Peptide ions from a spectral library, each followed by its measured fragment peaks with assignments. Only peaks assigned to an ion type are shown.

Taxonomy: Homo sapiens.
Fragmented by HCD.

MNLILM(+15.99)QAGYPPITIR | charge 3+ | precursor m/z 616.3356
136.076,66 <immonium Y>
175.119,12 <y1>
183.150,6 <PI-CO internal>
187.144,4 <IT-CO internal>
197.129,2 <IT-H2O internal>
200.103,2 <QA internal>
211.144,2 <PI internal>
215.139,4 <IT internal>
229.064,2 <b2-NH3>
246.090,13 <b2>
261.126,2 <LM(+15.99) internal>
276.102,2 <M(+15.99)Q internal>
288.203,3 <y2>
300.198,18 <y5++>
308.195,2 <PPI internal>
341.219,2 <NLI internal>
348.724,75 <y6++>
359.175,11 <b3>
389.185,3 <LM(+15.99)Q internal>
389.252,8 <y3>
444.267,2 <a4>
472.260,6 <b4>
502.336,5 <y4>
522.330,2 <PPITI internal>
585.339,5 <b5>
599.388,43 <y5>
678.433,2 <y6-H2O>
679.414,7 <y6-NH3>
696.440,100 <y6>
732.382,3 <b6>
859.512,9 <y7>
916.524,30 <y8>
971.477,2 <b9-NH3>
987.565,5 <y9>
1115.623,2 <y10>
Estimated probability: 99%

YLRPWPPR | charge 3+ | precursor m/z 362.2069
112.087,4 <immonium R-NH3>
136.076,100 <immonium Y>
157.109,6 <y1-H2O>
158.094,3 <y1-NH3>
159.092,5 <immonium W>
175.119,38 <y1>
185.116,5 <y3++>
195.113,2 <PP internal>
249.160,39 <a2>
254.162,8 <y2-H2O>
255.144,5 <y2-NH3>
256.145,5 <PW-CO internal>
270.192,14 <LR internal>
272.172,51 <y2>
277.155,5 <b2>
284.139,9 <PW internal>
326.682,3 <y5++>
351.214,8 <y3-H2O>
352.196,7 <y3-NH3>
358.698,2 <b5++>
369.225,72 <y3>
396.218,3 <y6-NH3++>
404.733,37 <y6++>
416.229,2 <b3-NH3>
433.256,11 <b3>
440.241,17 <RPW internal>
461.275,86 <y7++>
530.309,4 <b4>
553.325,16 <LRPW internal>
555.304,5 <y4>
652.357,32 <y5>
688.393,10 <a5>
699.362,2 <b5-NH3>
716.388,17 <b5>
Estimated probability: 99%

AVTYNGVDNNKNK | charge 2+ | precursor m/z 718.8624
136.076,12 <immonium Y>
143.118,59 <a2>
171.113,44 <b2>
237.124,69 <TY-CO internal>
243.146,7 <y2-H2O>
254.150,16 <b3-H2O>
261.157,31 <y2>
265.119,10 <TY internal>
272.162,60 <b3>
501.753,42 <y9++>
583.283,33 <y10++>
600.316,9 <y5-NH3>
617.337,18 <y5>
625.299,31 <y11-NH3++>
633.804,91 <y11++>
683.340,10 <y12++>
710.355,30 <precursor-NH3++>
732.361,50 <y6>
831.428,10 <y7>
888.446,69 <y8>
985.466,15 <y9-NH3>
1002.497,100 <y9>
1165.566,37 <y10>
1266.614,37 <y11>
Estimated probability: 99%